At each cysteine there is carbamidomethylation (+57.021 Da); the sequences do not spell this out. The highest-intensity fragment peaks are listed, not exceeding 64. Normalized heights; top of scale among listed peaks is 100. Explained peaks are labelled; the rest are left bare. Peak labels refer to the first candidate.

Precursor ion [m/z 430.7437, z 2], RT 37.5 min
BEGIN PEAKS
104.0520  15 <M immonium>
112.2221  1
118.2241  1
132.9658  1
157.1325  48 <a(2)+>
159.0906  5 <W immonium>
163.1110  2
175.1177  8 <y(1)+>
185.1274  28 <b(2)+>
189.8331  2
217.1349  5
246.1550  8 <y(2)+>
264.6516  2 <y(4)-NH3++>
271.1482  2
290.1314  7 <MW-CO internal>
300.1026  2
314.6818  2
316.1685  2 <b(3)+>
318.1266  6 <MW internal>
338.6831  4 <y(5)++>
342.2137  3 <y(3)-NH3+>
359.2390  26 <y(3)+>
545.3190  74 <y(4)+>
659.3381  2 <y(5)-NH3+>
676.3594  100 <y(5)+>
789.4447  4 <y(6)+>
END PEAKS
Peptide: ALMWLAR
Match probability: 99%
Molecular formula: C40H65N11O8S
Calculated monoisotopic mass: 859.4738 Da
Error: -1.1 ppm
Bonds covered: 6 of 6
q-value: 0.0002
Precursor neutral mass: 859.473 Da
Residues the ladder does not order: none

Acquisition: Sample origin: Ferrimicrobium acidiphilum DSM 19497. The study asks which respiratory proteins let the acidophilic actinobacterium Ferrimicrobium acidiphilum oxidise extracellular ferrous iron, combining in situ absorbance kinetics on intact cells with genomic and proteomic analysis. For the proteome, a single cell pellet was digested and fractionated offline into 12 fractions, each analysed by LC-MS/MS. Sample conditions: strain: DSM 19497; material: cells. For digestion, trypsin was used. The fragmentation method was HCD, and the measurements were made on Orbitrap Fusion.